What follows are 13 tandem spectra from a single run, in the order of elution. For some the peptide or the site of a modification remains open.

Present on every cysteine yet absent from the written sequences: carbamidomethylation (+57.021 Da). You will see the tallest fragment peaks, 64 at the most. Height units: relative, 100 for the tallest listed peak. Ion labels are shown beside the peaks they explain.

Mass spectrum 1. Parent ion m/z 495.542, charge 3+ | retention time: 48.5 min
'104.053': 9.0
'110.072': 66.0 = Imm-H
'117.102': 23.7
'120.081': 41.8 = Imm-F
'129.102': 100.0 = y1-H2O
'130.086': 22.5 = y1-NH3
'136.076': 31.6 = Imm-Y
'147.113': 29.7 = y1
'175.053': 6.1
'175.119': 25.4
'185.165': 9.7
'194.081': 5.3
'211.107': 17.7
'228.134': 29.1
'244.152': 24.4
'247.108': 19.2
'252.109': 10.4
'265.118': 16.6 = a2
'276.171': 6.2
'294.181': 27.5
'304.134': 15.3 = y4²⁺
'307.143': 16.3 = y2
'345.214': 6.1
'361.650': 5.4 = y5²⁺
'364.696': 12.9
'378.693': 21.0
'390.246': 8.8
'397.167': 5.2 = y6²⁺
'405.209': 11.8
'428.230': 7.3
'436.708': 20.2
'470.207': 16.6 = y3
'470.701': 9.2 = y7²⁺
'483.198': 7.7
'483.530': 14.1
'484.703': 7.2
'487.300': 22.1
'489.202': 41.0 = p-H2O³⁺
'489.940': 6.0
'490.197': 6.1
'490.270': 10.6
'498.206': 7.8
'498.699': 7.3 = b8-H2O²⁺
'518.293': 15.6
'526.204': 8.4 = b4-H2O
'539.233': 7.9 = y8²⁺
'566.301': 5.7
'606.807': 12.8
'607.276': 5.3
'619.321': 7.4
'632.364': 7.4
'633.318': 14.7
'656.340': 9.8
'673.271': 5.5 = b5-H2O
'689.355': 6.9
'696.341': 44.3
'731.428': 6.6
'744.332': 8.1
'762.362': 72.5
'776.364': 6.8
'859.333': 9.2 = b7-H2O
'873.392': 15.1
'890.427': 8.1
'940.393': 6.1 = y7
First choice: EYNHFADHYCK isolated at M+1 (prob. 99%)
Share of listed intensity explained: 42%
From protein: Importin N-terminal domain-containing protein (NEMVEDRAFT_v1g177781, A7RH01)
Location: 243-253

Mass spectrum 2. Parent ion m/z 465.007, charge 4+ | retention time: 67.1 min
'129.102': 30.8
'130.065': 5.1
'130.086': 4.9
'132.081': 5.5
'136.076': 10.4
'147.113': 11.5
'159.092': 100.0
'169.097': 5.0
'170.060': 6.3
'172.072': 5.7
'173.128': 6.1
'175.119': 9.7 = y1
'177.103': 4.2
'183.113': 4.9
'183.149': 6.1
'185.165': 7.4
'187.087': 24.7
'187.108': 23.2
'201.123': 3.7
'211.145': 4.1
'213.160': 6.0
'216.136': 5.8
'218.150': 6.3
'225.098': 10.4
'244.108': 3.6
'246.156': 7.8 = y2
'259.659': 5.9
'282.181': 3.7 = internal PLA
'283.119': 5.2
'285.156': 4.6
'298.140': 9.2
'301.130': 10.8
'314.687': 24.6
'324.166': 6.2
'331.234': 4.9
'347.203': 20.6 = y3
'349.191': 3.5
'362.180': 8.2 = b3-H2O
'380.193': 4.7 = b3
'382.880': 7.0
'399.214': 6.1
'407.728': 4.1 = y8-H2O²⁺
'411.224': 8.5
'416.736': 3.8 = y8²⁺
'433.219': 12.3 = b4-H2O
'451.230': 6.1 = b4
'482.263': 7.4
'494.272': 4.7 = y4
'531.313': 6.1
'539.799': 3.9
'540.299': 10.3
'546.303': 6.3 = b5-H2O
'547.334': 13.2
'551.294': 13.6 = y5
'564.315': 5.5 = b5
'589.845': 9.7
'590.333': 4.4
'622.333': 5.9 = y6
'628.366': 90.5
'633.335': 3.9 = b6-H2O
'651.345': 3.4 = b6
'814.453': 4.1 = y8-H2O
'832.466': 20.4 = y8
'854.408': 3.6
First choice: EIHALSSASKPLAGFTAR isolated at M+1 (prob. 99%)
Share of listed intensity explained: 21%
From protein: Acyl-coenzyme A oxidase (NEMVEDRAFT_v1g237514, A7STV6)
Location: 399-416

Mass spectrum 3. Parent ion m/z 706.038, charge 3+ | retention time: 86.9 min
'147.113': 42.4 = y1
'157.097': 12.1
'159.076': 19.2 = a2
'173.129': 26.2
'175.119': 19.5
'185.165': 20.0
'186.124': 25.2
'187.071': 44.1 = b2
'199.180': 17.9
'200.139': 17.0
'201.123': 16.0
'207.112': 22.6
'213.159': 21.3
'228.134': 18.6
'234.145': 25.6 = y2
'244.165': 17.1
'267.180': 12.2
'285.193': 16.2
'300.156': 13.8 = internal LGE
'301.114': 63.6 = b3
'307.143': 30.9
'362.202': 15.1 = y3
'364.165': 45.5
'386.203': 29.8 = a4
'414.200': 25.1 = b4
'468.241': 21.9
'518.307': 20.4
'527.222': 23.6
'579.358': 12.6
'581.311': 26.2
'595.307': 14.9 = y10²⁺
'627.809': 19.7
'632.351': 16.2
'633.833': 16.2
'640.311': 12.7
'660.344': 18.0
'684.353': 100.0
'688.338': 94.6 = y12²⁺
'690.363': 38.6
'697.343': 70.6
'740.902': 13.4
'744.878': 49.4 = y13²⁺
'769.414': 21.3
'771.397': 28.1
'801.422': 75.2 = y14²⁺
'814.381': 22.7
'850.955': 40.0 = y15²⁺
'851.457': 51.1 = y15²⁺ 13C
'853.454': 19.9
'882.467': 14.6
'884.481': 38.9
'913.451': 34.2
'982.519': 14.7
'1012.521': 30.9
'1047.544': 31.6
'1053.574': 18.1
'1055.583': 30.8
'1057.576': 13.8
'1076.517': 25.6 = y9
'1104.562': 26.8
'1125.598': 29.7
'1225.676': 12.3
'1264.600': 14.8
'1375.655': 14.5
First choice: GENLVLLGEIDQDKEVQSK isolated at M+2 (prob. 99%)
Share of listed intensity explained: 35%
From protein: U6 snRNA-associated Sm-like protein LSm1 (LSM1, A7RYM0)
Location: 68-86

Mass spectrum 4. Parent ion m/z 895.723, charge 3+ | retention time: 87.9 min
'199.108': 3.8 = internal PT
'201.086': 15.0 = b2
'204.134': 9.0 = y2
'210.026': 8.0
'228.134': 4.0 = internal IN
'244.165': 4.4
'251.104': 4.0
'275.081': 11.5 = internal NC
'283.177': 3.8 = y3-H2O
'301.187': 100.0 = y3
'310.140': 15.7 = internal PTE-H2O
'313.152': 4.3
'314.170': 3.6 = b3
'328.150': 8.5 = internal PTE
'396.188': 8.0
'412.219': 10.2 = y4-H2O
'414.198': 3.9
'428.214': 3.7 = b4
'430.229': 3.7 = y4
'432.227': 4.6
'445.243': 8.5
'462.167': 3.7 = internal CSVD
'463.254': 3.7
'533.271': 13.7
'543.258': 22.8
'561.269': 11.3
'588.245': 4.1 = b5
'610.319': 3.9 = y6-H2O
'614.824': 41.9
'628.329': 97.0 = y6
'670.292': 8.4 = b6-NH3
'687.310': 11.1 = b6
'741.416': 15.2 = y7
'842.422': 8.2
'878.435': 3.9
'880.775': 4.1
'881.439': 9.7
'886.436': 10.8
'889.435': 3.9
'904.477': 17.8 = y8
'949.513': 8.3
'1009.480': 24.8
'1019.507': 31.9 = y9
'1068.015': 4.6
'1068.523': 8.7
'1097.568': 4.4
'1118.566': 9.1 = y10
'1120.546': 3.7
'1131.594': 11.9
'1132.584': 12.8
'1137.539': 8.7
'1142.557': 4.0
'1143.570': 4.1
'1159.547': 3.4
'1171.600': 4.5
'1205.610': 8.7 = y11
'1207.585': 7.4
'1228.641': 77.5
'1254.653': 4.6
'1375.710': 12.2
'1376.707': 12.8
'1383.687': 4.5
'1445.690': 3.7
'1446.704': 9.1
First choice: AEINCVDNEDGTCSVDYLPTEPGK isolated at M+2 (prob. 95%)
Share of listed intensity explained: 49%
From protein: Calponin-homology (CH) domain-containing protein (NEMVEDRAFT_v1g239614, A7RNL3)
Location: 2823-2846

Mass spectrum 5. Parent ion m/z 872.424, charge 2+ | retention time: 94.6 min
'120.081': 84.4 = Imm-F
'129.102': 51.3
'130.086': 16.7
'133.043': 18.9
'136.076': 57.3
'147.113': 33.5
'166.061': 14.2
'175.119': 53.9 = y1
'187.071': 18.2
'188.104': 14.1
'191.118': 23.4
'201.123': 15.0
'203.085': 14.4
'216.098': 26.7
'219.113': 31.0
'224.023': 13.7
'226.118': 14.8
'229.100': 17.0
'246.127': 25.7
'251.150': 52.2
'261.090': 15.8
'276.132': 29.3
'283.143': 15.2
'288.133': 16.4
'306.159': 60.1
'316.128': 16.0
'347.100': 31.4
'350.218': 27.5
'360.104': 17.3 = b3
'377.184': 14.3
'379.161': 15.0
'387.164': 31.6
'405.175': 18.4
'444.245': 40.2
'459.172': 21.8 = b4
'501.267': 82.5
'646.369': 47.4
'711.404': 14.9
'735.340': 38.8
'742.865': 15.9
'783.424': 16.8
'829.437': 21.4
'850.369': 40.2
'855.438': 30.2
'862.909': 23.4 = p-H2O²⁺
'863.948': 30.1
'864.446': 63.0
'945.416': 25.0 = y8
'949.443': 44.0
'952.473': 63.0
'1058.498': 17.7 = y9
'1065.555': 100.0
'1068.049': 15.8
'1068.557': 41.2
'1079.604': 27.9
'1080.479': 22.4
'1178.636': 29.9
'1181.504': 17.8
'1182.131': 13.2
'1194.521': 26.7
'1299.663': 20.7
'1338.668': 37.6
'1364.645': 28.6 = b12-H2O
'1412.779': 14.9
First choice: DDEVLLIHANDFADR isolated at M+1 (prob. 50%)

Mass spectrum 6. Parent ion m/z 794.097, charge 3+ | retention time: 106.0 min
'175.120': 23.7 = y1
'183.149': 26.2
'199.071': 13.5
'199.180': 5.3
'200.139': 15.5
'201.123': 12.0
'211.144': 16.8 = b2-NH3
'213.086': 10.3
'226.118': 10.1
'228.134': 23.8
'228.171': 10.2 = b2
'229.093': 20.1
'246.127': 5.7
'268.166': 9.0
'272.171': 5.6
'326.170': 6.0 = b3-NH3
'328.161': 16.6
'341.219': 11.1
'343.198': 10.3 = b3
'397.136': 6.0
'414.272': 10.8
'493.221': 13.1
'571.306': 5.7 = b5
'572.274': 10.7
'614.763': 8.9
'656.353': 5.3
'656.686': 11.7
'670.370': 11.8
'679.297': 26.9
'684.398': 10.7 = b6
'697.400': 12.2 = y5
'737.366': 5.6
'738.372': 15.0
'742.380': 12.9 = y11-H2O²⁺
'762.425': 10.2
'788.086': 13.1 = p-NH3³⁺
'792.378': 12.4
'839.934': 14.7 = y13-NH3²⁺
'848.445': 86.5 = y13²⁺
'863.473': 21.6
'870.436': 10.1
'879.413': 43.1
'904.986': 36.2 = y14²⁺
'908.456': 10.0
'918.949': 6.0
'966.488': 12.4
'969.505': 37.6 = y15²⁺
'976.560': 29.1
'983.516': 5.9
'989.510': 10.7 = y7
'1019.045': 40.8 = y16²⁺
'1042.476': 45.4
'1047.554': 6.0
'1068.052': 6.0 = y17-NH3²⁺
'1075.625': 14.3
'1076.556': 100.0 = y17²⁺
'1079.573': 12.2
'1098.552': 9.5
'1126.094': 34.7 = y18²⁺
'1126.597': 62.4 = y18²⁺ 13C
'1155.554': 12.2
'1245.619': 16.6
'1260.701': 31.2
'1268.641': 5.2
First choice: KVDVEIPPRNEIYEYIVFR isolated at M+1 (prob. 99%)
Share of listed intensity explained: 47%
From protein: Sm domain-containing protein (NEMVEDRAFT_v1g81599, A7RHB0)
Location: 50-68

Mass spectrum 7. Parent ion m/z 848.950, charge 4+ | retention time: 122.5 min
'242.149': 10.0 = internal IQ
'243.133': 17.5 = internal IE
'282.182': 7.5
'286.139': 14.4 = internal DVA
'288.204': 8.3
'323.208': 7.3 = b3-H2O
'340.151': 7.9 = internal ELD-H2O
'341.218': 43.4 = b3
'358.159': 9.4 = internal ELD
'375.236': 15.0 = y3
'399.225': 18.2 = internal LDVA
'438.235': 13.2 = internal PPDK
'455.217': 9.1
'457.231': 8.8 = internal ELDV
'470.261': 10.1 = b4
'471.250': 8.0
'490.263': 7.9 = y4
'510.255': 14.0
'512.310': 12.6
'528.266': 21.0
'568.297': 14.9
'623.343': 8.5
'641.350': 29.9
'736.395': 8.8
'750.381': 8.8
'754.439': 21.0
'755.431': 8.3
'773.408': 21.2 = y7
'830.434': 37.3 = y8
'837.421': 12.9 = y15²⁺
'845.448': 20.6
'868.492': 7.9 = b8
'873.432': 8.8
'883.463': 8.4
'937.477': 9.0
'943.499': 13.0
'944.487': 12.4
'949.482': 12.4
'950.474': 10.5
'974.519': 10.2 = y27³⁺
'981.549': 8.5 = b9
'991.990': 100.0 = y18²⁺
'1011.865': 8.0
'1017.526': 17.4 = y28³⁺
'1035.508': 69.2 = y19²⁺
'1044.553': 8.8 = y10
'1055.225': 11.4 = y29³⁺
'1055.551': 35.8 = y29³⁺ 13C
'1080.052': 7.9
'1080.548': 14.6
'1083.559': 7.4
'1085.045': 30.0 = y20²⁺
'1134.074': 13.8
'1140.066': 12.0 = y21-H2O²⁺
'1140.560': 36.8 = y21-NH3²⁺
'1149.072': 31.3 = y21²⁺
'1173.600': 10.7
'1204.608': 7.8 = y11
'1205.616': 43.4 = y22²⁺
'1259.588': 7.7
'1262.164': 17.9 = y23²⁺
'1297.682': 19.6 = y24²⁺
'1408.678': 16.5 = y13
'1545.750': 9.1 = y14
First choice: NLIELDVALIQVSPPDKHGFCTLGPSVDVTR isolated at M+2 (prob. 99%)
Share of listed intensity explained: 68%
From protein: Uncharacterized protein (NEMVEDRAFT_v1g237598, A7SYK6)
Location: 162-192

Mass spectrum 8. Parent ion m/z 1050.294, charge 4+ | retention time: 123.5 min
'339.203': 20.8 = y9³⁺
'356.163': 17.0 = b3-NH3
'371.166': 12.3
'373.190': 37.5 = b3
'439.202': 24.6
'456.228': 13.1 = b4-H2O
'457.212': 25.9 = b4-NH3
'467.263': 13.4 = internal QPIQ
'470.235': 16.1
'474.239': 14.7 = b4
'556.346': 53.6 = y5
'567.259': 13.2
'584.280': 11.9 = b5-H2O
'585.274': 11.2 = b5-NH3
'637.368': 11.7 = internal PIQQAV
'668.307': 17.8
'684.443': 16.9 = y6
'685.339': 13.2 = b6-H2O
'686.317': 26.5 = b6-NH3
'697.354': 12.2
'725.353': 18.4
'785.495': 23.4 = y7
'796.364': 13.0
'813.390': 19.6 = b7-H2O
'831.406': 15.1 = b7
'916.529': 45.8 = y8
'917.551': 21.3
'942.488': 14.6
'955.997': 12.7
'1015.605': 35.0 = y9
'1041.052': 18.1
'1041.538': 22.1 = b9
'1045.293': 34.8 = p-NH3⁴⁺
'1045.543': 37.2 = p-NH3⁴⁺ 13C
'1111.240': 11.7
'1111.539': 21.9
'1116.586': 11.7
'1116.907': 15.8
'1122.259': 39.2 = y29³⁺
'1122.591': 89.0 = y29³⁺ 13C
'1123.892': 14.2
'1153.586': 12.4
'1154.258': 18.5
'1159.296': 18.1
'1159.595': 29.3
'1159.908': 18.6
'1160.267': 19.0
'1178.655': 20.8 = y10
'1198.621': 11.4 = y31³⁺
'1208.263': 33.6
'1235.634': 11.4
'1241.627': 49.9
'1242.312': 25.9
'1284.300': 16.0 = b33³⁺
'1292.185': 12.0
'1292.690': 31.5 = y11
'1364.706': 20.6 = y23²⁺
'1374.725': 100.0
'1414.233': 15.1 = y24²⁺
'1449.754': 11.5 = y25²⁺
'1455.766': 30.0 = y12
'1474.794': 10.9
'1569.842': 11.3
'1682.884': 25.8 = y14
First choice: QMLTQTQPIQQAVFTGHINQFTNIYNYVMTKPNVVK isolated at M+3 (prob. 95%)
Share of listed intensity explained: 56%
From protein: Uncharacterized protein (NEMVEDRAFT_v1g135950, A7SWX7)
Location: 628-663

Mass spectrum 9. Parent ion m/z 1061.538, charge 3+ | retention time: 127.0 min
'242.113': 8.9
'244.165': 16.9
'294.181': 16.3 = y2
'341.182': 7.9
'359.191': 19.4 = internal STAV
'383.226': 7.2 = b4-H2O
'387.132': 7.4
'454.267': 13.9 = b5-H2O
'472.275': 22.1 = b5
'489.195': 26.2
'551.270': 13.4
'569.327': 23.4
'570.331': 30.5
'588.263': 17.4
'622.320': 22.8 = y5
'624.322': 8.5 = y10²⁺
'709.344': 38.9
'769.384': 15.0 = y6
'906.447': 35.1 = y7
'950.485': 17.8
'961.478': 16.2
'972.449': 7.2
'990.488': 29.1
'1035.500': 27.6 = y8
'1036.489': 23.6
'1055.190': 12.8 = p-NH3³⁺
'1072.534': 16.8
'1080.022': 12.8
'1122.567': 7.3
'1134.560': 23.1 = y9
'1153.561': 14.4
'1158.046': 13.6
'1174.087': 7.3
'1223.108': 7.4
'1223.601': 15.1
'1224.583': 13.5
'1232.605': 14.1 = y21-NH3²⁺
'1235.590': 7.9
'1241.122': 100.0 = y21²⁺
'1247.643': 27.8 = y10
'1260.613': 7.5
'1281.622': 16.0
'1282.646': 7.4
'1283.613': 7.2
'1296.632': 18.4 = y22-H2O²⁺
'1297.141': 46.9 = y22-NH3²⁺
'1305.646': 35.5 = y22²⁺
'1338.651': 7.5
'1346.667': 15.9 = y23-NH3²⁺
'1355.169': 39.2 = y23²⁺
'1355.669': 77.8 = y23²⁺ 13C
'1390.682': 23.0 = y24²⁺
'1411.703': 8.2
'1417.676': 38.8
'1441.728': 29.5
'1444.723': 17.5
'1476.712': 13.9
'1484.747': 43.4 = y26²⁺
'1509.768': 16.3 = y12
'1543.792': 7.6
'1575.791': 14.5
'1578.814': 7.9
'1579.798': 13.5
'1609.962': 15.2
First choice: VLSTAVEPNLGGRDFDYVLVEHFAQEFK isolated at M+2 (prob. 90%)
Share of listed intensity explained: 53%
From protein: Uncharacterized protein (NEMVEDRAFT_v1g233881, A7RFJ9)
Location: 220-247

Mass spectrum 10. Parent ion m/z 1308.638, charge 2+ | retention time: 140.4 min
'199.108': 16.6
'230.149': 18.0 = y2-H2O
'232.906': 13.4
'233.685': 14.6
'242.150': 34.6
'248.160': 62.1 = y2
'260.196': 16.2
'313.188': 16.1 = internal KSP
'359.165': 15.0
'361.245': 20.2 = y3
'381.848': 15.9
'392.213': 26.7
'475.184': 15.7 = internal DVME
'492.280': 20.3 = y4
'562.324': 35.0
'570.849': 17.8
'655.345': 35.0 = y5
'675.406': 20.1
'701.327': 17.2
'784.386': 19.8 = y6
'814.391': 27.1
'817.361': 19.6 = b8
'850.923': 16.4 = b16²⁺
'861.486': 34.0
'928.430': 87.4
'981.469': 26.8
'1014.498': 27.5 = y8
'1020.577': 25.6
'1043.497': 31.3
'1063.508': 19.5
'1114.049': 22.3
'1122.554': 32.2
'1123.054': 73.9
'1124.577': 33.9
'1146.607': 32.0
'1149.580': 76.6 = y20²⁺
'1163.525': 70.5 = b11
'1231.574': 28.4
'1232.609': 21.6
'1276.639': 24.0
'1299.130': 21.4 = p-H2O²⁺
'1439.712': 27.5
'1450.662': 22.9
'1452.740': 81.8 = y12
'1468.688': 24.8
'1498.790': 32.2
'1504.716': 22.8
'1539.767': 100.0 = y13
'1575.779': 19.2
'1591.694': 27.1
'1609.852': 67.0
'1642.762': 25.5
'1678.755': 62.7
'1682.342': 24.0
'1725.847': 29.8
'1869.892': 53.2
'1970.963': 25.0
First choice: TSEPVSDTMKSPLLDVMEYMITK isolated at M+1 (prob. 99%)
Share of listed intensity explained: 34%
From protein: Uncharacterized protein (NEMVEDRAFT_v1g236748, A7RYG0)
Location: 616-638

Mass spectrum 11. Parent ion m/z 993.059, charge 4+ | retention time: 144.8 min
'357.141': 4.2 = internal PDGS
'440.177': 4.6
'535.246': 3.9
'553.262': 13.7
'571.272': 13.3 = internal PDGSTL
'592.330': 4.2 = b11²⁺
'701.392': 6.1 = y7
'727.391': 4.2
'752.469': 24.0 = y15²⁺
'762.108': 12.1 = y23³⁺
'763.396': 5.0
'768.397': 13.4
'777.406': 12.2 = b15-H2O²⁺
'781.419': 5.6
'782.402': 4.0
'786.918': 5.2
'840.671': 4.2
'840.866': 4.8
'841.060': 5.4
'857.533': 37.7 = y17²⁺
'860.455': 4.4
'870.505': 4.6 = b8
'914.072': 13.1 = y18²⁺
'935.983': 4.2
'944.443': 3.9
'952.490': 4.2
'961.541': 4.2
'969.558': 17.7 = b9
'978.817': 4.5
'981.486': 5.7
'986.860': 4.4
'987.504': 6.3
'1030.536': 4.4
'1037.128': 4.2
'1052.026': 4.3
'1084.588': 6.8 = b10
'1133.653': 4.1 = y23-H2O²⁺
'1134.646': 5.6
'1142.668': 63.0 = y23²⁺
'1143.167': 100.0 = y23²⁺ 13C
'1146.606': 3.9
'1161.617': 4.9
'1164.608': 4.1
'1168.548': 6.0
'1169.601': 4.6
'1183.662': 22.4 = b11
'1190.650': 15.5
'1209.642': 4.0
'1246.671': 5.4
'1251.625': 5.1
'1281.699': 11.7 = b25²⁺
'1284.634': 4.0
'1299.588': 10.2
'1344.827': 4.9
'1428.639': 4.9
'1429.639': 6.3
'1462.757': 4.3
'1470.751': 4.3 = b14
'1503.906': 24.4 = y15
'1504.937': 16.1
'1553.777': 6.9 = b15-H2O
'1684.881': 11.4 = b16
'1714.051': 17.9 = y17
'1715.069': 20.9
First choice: KLGTEVELVDVGTETLPDGSTLPLPPVLLGILGSNPAKK isolated at M+1 (prob. 90%)
Share of listed intensity explained: 62%
From protein: Peptidase M20 dimerisation domain-containing protein (NEMVEDRAFT_v1g183701, A7RZC0)
Location: 56-94

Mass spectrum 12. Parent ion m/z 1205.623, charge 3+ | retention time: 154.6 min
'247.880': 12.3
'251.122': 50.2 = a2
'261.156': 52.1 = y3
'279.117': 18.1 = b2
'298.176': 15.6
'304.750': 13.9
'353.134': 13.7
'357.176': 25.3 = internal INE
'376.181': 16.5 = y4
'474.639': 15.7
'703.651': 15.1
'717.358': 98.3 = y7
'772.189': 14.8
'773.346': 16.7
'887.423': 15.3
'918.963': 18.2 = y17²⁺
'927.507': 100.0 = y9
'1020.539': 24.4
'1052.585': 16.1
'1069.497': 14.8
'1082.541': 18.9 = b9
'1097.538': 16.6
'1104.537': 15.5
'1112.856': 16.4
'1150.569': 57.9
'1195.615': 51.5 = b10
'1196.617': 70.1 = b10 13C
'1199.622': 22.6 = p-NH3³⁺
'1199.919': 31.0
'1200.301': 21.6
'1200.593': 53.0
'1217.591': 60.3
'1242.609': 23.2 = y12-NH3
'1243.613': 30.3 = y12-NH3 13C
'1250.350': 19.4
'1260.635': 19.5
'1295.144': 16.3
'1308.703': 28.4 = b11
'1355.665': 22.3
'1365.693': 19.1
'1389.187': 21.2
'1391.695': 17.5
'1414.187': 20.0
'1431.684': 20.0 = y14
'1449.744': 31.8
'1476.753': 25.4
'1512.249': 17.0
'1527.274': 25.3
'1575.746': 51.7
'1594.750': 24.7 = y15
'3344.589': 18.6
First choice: MFLNSFVDKLIINELNKYGDQGFPLPMIDGGK isolated at M+1 (prob. 65%) / MFLNSFVDKLIIN[+0.9840]ELNKYGDQGFPLPMIDGGK (prob. 15%) / MFLNSFVDKLIINELN[+0.9840]KYGDQGFPLPMIDGGK (prob. 10%)

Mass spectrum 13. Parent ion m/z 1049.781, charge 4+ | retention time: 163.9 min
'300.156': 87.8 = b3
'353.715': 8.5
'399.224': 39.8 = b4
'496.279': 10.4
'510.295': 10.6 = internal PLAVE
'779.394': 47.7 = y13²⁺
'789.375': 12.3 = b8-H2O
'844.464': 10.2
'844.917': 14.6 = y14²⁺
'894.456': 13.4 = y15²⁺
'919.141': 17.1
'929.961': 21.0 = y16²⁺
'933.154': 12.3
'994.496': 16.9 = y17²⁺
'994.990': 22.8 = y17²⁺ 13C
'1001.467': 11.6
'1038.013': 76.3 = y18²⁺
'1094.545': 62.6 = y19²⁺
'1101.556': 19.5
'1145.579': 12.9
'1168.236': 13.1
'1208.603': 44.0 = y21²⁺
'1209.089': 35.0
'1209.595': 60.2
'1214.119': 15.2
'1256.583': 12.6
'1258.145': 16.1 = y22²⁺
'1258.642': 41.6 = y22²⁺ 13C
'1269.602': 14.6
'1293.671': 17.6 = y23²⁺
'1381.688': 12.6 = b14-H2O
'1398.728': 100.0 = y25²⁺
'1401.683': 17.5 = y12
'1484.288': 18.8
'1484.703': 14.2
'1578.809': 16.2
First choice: DAIVYGTSSFTSGLPLAVEVLSEAVMRPQITSQEVDEQK isolated at M+1 (prob. 90%)
Share of listed intensity explained: 69%
From protein: Mitochondrial-processing peptidase subunit alpha (NEMVEDRAFT_v1g11103, A7SBN5)
Location: 119-157

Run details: The sample originates from Nematostella vectensis. Digested with trypsin. For these measurements the instrument was Q Exactive and fragmentation was done by HCD.